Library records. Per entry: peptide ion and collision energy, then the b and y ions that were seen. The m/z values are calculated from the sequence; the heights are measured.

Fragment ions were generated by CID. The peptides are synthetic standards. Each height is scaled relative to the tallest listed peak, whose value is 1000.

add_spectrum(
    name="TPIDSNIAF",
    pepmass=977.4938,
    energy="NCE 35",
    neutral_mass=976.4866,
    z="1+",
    msms=[(741.378,1000,"b7"),(812.415,390,"b8"),(628.294,177,"b6"),(427.219,106,"b4"),(514.251,72,"b5"),(876.446,32,"y8"),(666.309,31,"y6"),(312.192,23,"b3"),(779.393,22,"y7"),(464.250,15,"y4"),(551.282,6,"y5"),(350.207,4,"y3")]
)

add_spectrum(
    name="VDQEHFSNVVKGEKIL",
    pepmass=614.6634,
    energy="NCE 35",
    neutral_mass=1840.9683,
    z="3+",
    msms=[(799.402,1000,"b14^2+"),(855.944,544,"b15^2+"),(685.893,518,"y12^2+"),(559.345,384,"y5"),(687.440,372,"y6"),(543.830,355,"y10^2+"),(1155.543,243,"b10"),(528.741,240,"b9^2+"),(1056.474,223,"b9"),(957.406,196,"b8"),(814.444,193,"y14^2+"),(750.414,190,"y13^2+"),(871.957,171,"y15^2+"),(786.508,158,"y7"),(735.355,147,"b13^2+"),(479.207,102,"b8^2+"),(578.275,91,"b10^2+"),(245.186,82,"y2"),(756.331,78,"b6"),(373.281,72,"y3"),(472.204,72,"b4"),(344.224,71,"y6^2+"),(670.833,61,"b12^2+"),(343.161,60,"b3"),(443.292,59,"y8^2+"),(500.314,57,"y9^2+"),(393.758,50,"y7^2+"),(843.363,43,"b7"),(215.103,36,"b2"),(885.577,30,"y8"),(502.324,29,"y4"),(609.263,23,"b5"),(642.323,22,"b11^2+"),(1086.652,18,"y10"),(187.144,8,"y3^2+"),(1469.702,6,"b13"),(617.364,6,"y11^2+"),(422.185,5,"b7^2+"),(280.176,4,"y5^2+"),(1233.720,4,"y11"),(999.620,3,"y9"),(1283.638,3,"b11")]
)

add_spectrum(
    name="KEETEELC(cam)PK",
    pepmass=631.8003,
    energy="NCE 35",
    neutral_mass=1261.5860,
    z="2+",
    msms=[(1134.498,1000,"y9"),(1005.456,725,"y8"),(1019.435,522,"b8"),(876.413,425,"y7"),(517.280,363,"y4"),(244.166,344,"y2"),(404.196,286,"y3"),(646.323,260,"y5"),(746.320,226,"b6"),(775.365,209,"y6"),(859.404,205,"b7"),(617.278,113,"b5"),(1116.488,97,"b9"),(387.187,91,"b3"),(258.145,66,"b2"),(488.235,32,"b4"),(388.186,12,"y6^2+"),(558.747,10,"b9^2+"),(438.710,9,"y7^2+"),(430.206,7,"b7^2+"),(567.753,3,"y9^2+"),(309.142,3,"b5^2+")]
)

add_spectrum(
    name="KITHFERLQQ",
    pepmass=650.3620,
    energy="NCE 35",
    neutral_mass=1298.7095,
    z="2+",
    msms=[(577.327,1000,"b9^2+"),(1153.648,515,"b9"),(627.361,395,"b5"),(586.315,281,"y9^2+"),(1058.538,222,"y8"),(1171.622,124,"y9"),(1025.589,105,"b8"),(912.505,99,"b7"),(242.186,71,"b2"),(513.298,69,"b8^2+"),(673.363,56,"y5"),(479.249,48,"y7^2+"),(756.404,47,"b6"),(456.756,44,"b7^2+"),(820.431,40,"y6"),(544.320,38,"y4"),(343.234,35,"b3"),(957.490,35,"y7"),(337.185,34,"y5^2+"),(388.219,29,"y3"),(275.135,27,"y2"),(480.293,22,"b4"),(314.184,21,"b5^2+")]
)

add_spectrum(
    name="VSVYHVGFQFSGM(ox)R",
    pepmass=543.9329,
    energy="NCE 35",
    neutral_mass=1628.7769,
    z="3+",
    msms=[(722.346,1000,"y12^2+"),(765.862,616,"y13^2+"),(672.811,441,"y11^2+"),(613.276,314,"y5"),(509.261,242,"b9^2+"),(466.208,239,"y4"),(522.750,159,"y9^2+"),(626.311,102,"b11^2+"),(379.176,98,"y3"),(685.367,94,"b6"),(591.280,84,"y10^2+"),(741.335,73,"y6"),(473.216,69,"y8^2+"),(187.108,63,"b2"),(586.298,62,"b5"),(175.119,57,"y1"),(371.171,57,"y6^2+"),(728.340,56,"b13^2+"),(445.232,55,"b8^2+"),(582.795,53,"b10^2+"),(742.388,53,"b7"),(449.239,48,"b4"),(889.457,42,"b8"),(1017.515,38,"b9"),(307.142,36,"y5^2+"),(945.425,21,"y8"),(343.187,20,"b6^2+"),(286.176,18,"b3"),(322.154,17,"y2"),(888.403,15,"y7"),(1044.493,10,"y9"),(1164.584,7,"b10"),(190.092,4,"y3^2+")]
)

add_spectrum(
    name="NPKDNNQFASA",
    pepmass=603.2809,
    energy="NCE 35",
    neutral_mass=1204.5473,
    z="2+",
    msms=[(558.757,1000,"b10^2+"),(515.241,843,"b9^2+"),(1029.475,387,"b9"),(811.369,287,"b7"),(958.438,273,"b8"),(546.259,243,"y10^2+"),(479.723,139,"b8^2+"),(395.193,127,"y4"),(683.311,82,"b6"),(248.124,82,"y3"),(569.268,79,"b5"),(177.087,78,"y2"),(523.251,74,"y5"),(866.364,44,"y8"),(455.225,43,"b4"),(637.294,40,"y6"),(340.198,36,"b3"),(994.459,36,"y9"),(751.337,29,"y7"),(406.188,26,"b7^2+"),(212.103,16,"b2"),(342.159,1,"b6^2+")]
)

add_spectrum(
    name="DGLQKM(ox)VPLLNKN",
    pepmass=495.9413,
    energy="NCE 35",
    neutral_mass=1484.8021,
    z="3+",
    msms=[(698.420,1000,"y6"),(349.713,917,"y6^2+"),(788.397,474,"b7"),(394.702,419,"b7^2+"),(689.329,276,"b6"),(677.382,261,"b12^2+"),(601.367,257,"y5"),(443.229,190,"b8^2+"),(345.168,179,"b6^2+"),(375.199,145,"y3"),(488.283,121,"y4"),(556.313,105,"b10^2+"),(536.813,81,"y9^2+"),(600.842,71,"y10^2+"),(542.293,52,"b5"),(399.248,51,"y7^2+"),(613.334,44,"b11^2+"),(286.140,35,"b3"),(414.198,34,"b4"),(472.765,26,"y8^2+"),(657.384,18,"y11^2+"),(998.534,13,"b9"),(261.156,13,"y2"),(244.645,11,"y4^2+"),(685.895,10,"y12^2+"),(797.488,8,"y7"),(499.771,7,"b9^2+"),(1111.618,5,"b10"),(173.056,3,"b2"),(1225.661,2,"b11"),(301.187,1,"y5^2+"),(885.450,1,"b8"),(944.523,1,"y8")]
)

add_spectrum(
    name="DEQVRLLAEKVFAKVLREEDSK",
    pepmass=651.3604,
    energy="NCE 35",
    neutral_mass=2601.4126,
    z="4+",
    msms=[(234.145,1000,"y2"),(854.473,901,"b7"),(1054.553,643,"b9"),(710.893,629,"y12^2+"),(711.079,629,"y18^3+"),(661.359,566,"y11^2+"),(641.362,548,"b11^2+"),(874.981,518,"y15^2+"),(752.090,490,"b19^3+"),(819.443,466,"b21^3+"),(786.788,461,"y20^3+"),(709.076,456,"b18^3+"),(583.656,366,"y15^3+"),(814.462,355,"b14^2+"),(774.941,309,"y13^2+"),(925.510,308,"b8"),(839.462,298,"y14^2+"),(628.305,296,"b5"),(876.442,291,"y7"),(587.825,288,"y10^2+"),(614.028,281,"b16^3+"),(741.389,280,"b6"),(863.996,272,"b15^2+"),(763.358,240,"y6"),(714.896,217,"b12^2+"),(920.538,206,"b16^2+"),(607.257,203,"y5"),(750.414,199,"b13^2+"),(666.062,185,"b17^3+"),(576.333,182,"b15^3+"),(1182.648,163,"b10"),(621.351,153,"y16^3+"),(591.828,144,"b10^2+"),(552.306,142,"y9^2+"),(829.802,137,"y21^3+"),(474.265,136,"y12^3+"),(527.780,133,"b9^2+"),(245.077,126,"b2"),(488.259,116,"y8^2+"),(975.511,97,"y8"),(373.135,86,"b3"),(478.214,82,"y4"),(472.204,80,"b4"),(543.310,69,"b14^3+"),(427.910,67,"b11^3+"),(349.172,57,"y3"),(441.242,53,"y11^3+"),(314.656,53,"b5^2+"),(500.612,52,"b13^3+"),(1063.110,48,"b18^2+"),(463.259,46,"b8^2+"),(1281.716,45,"b11"),(371.198,43,"b6^2+"),(931.523,43,"y16^2+"),(1103.605,38,"y9"),(988.065,36,"y17^2+"),(1174.643,36,"y10"),(382.183,27,"y6^2+"),(438.725,27,"y7^2+"),(392.219,25,"y10^3+"),(1115.650,23,"y19^2+"),(1127.631,20,"b19^2+"),(998.589,16,"b17^2+"),(1321.711,16,"y11"),(292.819,13,"y7^3+"),(368.540,12,"y9^3+"),(304.132,11,"y5^2+"),(255.124,6,"y6^3+"),(1228.661,5,"b21^2+"),(1499.822,3,"b13"),(1627.917,2,"b14"),(1179.679,2,"y20^2+")]
)

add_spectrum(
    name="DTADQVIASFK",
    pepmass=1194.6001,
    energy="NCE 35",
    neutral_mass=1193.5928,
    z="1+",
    msms=[(1079.573,1000,"y10"),(792.461,791,"y7"),(565.334,765,"y5"),(452.250,594,"y4"),(630.273,459,"b6"),(743.357,321,"b7"),(664.403,299,"y6"),(814.394,260,"b8"),(907.488,188,"y8"),(901.426,183,"b9"),(381.213,160,"y3"),(978.525,150,"y9"),(531.205,120,"b5"),(1048.495,93,"b10"),(403.146,47,"b4")]
)

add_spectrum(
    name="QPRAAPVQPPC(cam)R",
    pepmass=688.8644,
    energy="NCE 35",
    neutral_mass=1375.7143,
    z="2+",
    msms=[(576.309,1000,"y10^2+"),(848.474,371,"b8"),(529.255,285,"y4"),(853.435,247,"y7"),(657.314,224,"y5"),(995.509,224,"y9"),(624.835,151,"y11^2+"),(924.472,106,"y8"),(524.294,72,"b5"),(1202.610,67,"b11"),(720.415,62,"b7"),(601.809,60,"b11^2+"),(382.220,35,"b3"),(432.202,30,"y3"),(427.221,22,"y7^2+"),(453.257,20,"b4"),(335.150,19,"y2"),(226.119,18,"b2"),(473.267,15,"b9^2+"),(945.526,15,"b9"),(1248.663,15,"y11"),(1151.610,14,"y10"),(756.382,9,"y6"),(498.258,8,"y9^2+"),(1042.579,7,"b10"),(621.347,7,"b6"),(378.695,7,"y6^2+"),(311.177,5,"b6^2+")]
)

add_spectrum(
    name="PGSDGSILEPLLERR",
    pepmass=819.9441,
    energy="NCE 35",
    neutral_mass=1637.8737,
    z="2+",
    msms=[(641.878,1000,"y11^2+"),(783.484,270,"y6"),(856.405,88,"b9"),(331.220,62,"y2"),(1464.769,55,"b14"),(742.907,48,"y13^2+"),(1308.668,48,"b13"),(357.140,43,"b4"),(699.391,42,"y12^2+"),(614.278,40,"b7"),(771.418,32,"y14^2+"),(727.362,32,"b8"),(1025.610,27,"y8"),(912.526,27,"y7"),(613.367,23,"y10^2+"),(569.851,18,"y9^2+"),(414.162,17,"b5"),(686.431,16,"y5"),(513.309,14,"y8^2+"),(573.347,14,"y4"),(501.194,13,"b6"),(1066.542,13,"b11"),(460.263,11,"y3"),(1179.626,11,"b12"),(1138.694,9,"y9"),(1282.748,9,"y11"),(456.767,7,"y7^2+"),(242.114,7,"b3"),(953.457,6,"b10"),(1484.807,3,"y13"),(1397.775,2,"y12"),(1225.726,2,"y10"),(1541.828,1,"y14")]
)

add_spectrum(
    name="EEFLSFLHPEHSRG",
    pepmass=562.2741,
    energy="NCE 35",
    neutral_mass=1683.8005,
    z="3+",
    msms=[(583.789,1000,"y10^2+"),(540.273,472,"y9^2+"),(682.327,337,"y6"),(713.865,281,"y12^2+"),(550.774,222,"b9^2+"),(640.331,219,"y11^2+"),(410.196,175,"y7^2+"),(466.738,146,"y8^2+"),(341.667,58,"y6^2+"),(502.248,52,"b8^2+"),(456.231,24,"y4"),(259.092,22,"b2"),(406.161,17,"b3"),(519.245,15,"b4"),(606.277,13,"b5"),(805.392,10,"b13^2+"),(778.386,6,"y13^2+"),(319.172,5,"y3"),(228.619,4,"y4^2+"),(727.341,4,"b12^2+"),(232.140,2,"y2"),(1003.488,2,"b8"),(615.295,2,"b10^2+"),(753.345,1,"b6"),(866.429,1,"b7"),(293.141,1,"y5^2+"),(932.470,1,"y8"),(819.386,1,"y7")]
)

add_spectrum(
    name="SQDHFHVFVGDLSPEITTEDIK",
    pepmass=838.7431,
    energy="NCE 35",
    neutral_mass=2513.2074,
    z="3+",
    msms=[(735.344,1000,"b13^2+"),(1045.541,739,"y9"),(691.828,678,"b12^2+"),(1132.573,374,"y10"),(635.286,353,"b11^2+"),(523.274,223,"y9^2+"),(819.446,150,"y7"),(706.362,147,"y6"),(549.262,136,"b9^2+"),(1128.016,118,"b20^2+"),(709.357,114,"y13^2+"),(566.790,98,"y10^2+"),(577.773,98,"b10^2+"),(1184.558,92,"b21^2+"),(605.314,87,"y5"),(783.870,86,"b14^2+"),(1417.706,81,"y13"),(955.458,76,"b17^2+"),(1245.657,75,"y11"),(1097.516,69,"b9"),(904.934,69,"b16^2+"),(752.311,62,"b6"),(851.379,58,"b7"),(948.488,57,"y8"),(1469.681,51,"b13"),(615.252,50,"b5"),(1005.981,49,"b18^2+"),(1154.538,48,"b10"),(998.448,47,"b8"),(1382.649,44,"b12"),(950.489,41,"y17^2+"),(426.193,40,"b7^2+"),(680.846,39,"y12^2+"),(1269.565,39,"b11"),(375.224,36,"y3"),(848.392,34,"b15^2+"),(1092.552,31,"y19^2+"),(499.728,29,"b8^2+"),(1070.503,29,"b19^2+"),(504.266,24,"y4"),(331.125,22,"b3"),(1360.684,21,"y12"),(623.332,19,"y11^2+"),(468.184,19,"b4"),(1024.023,18,"y18^2+"),(260.197,11,"y2"),(410.227,9,"y7^2+"),(1516.774,9,"y14"),(308.130,6,"b5^2+"),(832.425,5,"y15^2+"),(303.161,4,"y5^2+"),(252.637,4,"y4^2+")]
)